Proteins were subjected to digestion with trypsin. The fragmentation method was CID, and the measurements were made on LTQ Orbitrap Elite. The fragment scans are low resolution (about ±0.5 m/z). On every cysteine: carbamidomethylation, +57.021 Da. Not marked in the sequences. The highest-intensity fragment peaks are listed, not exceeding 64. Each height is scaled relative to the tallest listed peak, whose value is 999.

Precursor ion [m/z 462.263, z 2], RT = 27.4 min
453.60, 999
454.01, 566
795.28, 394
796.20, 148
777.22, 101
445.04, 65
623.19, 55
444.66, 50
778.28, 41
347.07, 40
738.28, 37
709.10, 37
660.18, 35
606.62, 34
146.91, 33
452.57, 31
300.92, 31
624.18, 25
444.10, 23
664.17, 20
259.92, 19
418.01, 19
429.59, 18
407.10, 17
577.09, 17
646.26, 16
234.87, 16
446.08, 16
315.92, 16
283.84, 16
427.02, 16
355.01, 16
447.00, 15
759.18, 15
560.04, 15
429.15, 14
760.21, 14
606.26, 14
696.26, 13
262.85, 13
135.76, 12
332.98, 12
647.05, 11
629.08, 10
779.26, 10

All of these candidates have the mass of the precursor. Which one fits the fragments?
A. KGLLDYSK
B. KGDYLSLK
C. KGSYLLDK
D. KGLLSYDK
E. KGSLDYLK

B; KGDYLSLK. Looking at matched b and y ions, we get 4 for A, 11 for B, 4 for C, 4 for D and 7 for E.

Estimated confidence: 0.99
Peak assignments: [(146.91, "y1"), (300.92, "b3"), (347.07, "y3"), (454.01, "precursor-NH3^2+"), (623.19, "y5"), (624.18, "y5 iso1"), (738.28, "y6"), (777.22, "b7"), (795.28, "y7"), (796.20, "y7 iso1")]